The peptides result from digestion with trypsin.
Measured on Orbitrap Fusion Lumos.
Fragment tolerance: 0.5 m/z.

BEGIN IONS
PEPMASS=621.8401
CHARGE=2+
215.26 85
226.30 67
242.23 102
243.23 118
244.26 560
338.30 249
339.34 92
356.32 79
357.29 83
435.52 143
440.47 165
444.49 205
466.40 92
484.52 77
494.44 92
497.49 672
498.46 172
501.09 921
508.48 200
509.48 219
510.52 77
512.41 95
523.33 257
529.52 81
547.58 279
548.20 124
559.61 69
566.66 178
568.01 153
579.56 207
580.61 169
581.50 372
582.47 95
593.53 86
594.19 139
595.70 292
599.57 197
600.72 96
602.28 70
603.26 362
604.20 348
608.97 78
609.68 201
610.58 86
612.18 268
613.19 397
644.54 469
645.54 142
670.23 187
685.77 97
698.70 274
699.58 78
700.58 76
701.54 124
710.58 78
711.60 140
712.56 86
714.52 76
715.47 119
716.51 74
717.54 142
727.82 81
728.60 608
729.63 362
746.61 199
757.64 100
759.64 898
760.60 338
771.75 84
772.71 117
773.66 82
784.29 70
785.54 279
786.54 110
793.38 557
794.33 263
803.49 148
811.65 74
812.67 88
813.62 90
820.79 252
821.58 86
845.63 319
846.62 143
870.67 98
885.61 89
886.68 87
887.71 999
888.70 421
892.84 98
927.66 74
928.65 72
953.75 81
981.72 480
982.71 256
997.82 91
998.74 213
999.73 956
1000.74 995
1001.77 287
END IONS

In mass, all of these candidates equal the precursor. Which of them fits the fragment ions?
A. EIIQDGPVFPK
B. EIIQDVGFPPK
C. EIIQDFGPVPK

C. Matches among the b and y ions: 12 for A, 13 for B and 16 for C.

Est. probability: 99%
Peak labels:
887.71: y8
1000.74: y9
999.73: b9
501.09: y9^2+
759.64: y7
497.49: y5
244.26: y2
981.72: b9-H2O
644.54: y6
888.70: y8 isotope
613.19: parent-H2O^2+
581.50: b5-H2O
760.60: y7 isotope
1001.77: y9 isotope
785.54: b7-H2O
338.30: b3-H2O
444.49: y8^2+
746.61: b6
599.57: b5
498.46: y5 isotope
440.47: y4
803.49: b7
645.54: y6 isotope
243.23: b2
600.72: b5 isotope
466.40: b4-H2O
215.26: a2
356.32: b3
484.52: b4